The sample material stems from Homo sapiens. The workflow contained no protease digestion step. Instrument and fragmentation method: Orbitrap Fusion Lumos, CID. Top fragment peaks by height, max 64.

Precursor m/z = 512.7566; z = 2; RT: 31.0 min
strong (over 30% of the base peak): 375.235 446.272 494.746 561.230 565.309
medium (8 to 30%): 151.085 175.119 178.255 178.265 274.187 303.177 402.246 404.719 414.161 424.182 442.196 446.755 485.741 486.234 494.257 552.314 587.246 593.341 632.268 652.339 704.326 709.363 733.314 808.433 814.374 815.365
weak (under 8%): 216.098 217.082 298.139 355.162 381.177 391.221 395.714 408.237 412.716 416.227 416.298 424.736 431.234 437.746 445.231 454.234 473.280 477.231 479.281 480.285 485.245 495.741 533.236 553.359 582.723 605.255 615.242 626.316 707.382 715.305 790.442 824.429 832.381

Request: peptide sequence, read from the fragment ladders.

Precursor: m/z 512.7566; charge: 2+; neutral mass: 1023.499 Da.

y series, read from the C-terminus, beginning at water plus a proton (19.018):
y1 175.119: +156.101 = R
y2 274.187: +99.068 = V
y3 375.235: +101.048 = T
y4 446.272: +71.037 = A
y5 593.341: +147.069 = F
y6 707.382: +114.041 = N
y7 808.433: +101.051 = T
The last y ion falls 216.07 short of MH+, which corresponds to a gap consistent with D + T, or E + S

From these steps alone: <gap 216.07>TNFATVR.

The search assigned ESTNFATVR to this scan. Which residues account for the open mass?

216.07: ES, 216.075 by calculation
Total: 1023.499 Da calculated, 1023.499 Da from the precursor.

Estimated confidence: 99%
Ions assigned: y1 175.12; b2 217.08; y2 274.19; y3 375.24; y7-H2O++ 395.71; y7++ 404.72; b4-H2O 414.16; y4 446.27; b5-H2O 561.23; y5 593.34; b6-H2O 632.27; y6 707.38; b7-H2O 733.31; y7 808.43; b8-H2O 832.38